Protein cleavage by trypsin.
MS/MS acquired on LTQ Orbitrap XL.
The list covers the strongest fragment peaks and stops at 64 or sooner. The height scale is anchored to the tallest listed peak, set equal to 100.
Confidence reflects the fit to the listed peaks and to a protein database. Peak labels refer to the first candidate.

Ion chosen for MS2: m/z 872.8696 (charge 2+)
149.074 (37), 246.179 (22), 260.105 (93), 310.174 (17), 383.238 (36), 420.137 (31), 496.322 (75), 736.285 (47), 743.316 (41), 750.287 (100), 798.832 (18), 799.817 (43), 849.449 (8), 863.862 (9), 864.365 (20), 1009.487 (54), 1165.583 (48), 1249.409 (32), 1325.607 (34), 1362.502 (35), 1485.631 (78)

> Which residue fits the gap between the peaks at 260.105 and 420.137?
The gap equals 160.032 and corresponds to cysteine (C) with carbamidomethylation, which has a residue mass of 160.031.

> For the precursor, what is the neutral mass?
The expression (m/z − 1.00728) × 2 evaluates to 1743.725 Da.

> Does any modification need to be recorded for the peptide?
Yes, modified as follows: carbamidomethylation on C3, carbamidomethylation on C4 and carbamidomethylation on C7.

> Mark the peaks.
y2 (246.179) | y3 (383.238) | y4 (496.322) | y7 (849.449) | y8 (1009.487) | y10 (1165.583) | y11 (1325.607) | y12 (1485.631) | y12^2+ (743.316) | b2 (260.105) | b3 (420.137) | b10 (1249.409) | b11 (1362.502) | b12^2+ (750.287) | b13^2+ (799.817) | y13-17^2+ (798.832) | p-18^2+ (863.862) | p-17^2+ (864.365)

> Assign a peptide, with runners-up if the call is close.
MQC[+57.0215]C[+57.0215]GVC[+57.0215]HTDLHVK - 99%

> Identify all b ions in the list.
b2, b3, b10, b11, b12 and b13.

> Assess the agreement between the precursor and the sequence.
Error -3.8 ppm vs. calculated m/z 872.8729.

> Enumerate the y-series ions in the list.
y2, y3, y4, y7, y8, y10, y11 and y12.

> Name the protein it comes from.
alcohol dehydrogenase (adhP, Q88G86), residues 31 to 44.